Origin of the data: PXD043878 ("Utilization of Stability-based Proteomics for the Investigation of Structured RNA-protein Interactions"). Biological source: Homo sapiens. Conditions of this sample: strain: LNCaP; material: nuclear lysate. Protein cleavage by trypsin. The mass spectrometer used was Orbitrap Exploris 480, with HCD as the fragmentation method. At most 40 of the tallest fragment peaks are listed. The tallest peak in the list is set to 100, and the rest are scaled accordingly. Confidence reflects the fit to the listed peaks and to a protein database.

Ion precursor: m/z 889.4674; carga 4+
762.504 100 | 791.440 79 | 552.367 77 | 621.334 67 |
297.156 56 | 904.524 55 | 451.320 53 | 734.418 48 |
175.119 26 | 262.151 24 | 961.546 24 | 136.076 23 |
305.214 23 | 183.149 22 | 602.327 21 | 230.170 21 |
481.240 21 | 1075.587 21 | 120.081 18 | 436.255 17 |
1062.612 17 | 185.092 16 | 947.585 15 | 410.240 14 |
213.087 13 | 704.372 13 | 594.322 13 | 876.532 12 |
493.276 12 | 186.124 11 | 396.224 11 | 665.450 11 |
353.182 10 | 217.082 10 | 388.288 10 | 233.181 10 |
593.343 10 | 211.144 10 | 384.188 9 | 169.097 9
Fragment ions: {"451.320": "y1+ +K[TMTpro]", "552.367": "y2+ +T", "665.450": "y3+ +I", "762.504": "y4+ +P", "947.585": "y6+ +GQ", "1062.612": "y7+ +N[Deamidated]", "436.255": "b1+ +[TMTpro]-M", "493.276": "b2+ +G", "621.334": "b3+ +Q", "734.418": "b4+ +L", "791.440": "b5+ +G", "904.524": "b6+ +L", "961.546": "b7+ +G", "1075.587": "b8+ +N", "593.343": "a3+", "876.532": "a6+", "169.097": "int PA", "183.149": "int PI-CO", "185.092": "int PS", "211.144": "int PI", "217.082": "int TD", "297.156": "int PAQ", "353.182": "int PSPA", "384.188": "int SPAQ", "396.224": "int GQPI", "410.240": "int PAQI", "481.240": "int PSPAQ", "594.322": "int PSPAQI", "136.076": "imm. Y", "305.214": "intact tag"}
Best match: [TMTpro]-MGQLGLGNQTDAVPSPAQIM[Oxidation]YN[Deamidated]GQPITK[TMTpro] (highly likely, 90%)
Cleavages seen: 14 of 27
Protein: Protein RCC2 (RCC2, Q9P258)
Species: Homo sapiens
Residues whose order the peaks leave open: Q9-Y21, G23-Q24